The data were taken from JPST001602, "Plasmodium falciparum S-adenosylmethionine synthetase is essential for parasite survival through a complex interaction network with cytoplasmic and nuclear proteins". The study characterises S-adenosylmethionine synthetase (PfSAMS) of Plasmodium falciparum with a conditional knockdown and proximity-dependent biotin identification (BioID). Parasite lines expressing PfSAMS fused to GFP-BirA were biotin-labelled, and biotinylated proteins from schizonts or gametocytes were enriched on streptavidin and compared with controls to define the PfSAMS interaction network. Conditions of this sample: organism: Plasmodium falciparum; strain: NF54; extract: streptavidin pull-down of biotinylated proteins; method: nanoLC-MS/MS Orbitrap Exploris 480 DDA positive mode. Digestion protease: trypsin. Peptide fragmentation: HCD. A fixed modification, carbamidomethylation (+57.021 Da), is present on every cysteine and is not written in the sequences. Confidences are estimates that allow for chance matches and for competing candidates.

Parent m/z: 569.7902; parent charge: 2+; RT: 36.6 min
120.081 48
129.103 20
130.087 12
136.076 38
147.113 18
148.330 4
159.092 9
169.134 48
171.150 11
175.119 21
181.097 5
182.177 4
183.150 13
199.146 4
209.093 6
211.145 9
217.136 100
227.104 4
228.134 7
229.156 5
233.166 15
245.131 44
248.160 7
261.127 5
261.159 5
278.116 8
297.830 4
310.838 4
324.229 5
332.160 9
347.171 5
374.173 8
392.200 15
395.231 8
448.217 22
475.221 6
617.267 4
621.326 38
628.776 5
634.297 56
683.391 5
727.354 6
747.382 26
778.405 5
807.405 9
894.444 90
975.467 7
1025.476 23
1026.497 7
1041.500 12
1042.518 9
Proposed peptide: IMFLWTGDR
Confidence: near certain
Modifications: none; Formula: C53H79N13O13S; Precursor mass error: +1.5 ppm; Matched intensity: 56%; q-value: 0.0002
Labelled peaks:
120.081 48 immonium F
129.103 20 unknown
130.087 12 unknown
136.076 38 unknown
147.113 18 unknown
148.330 4 unknown
159.092 9 immonium W
169.134 48 unknown
171.150 11 unknown
175.119 21 y1
181.097 5 unknown
182.177 4 unknown
183.150 13 unknown
199.146 4 unknown
209.093 6 unknown
211.145 9 unknown
217.136 100 a2
227.104 4 unknown
228.134 7 unknown
229.156 5 unknown
233.166 15 internal-FL-28
245.131 44 b2
248.160 7 unknown
261.127 5 unknown
261.159 5 internal-FL
278.116 8 unknown
297.830 4 unknown
310.838 4 unknown
324.229 5 unknown
332.160 9 unknown
347.171 5 y3
374.173 8 unknown
392.200 15 b3
395.231 8 unknown
448.217 22 y4
475.221 6 unknown
617.267 4 y5-17
621.326 38 unknown
628.776 5 unknown
634.297 56 y5
683.391 5 unknown
727.354 6 unknown
747.382 26 y6
778.405 5 unknown
807.405 9 unknown
894.444 90 y7
975.467 7 unknown
1025.476 23 y8
1026.497 7 unknown
1041.500 12 unknown
1042.518 9 unknown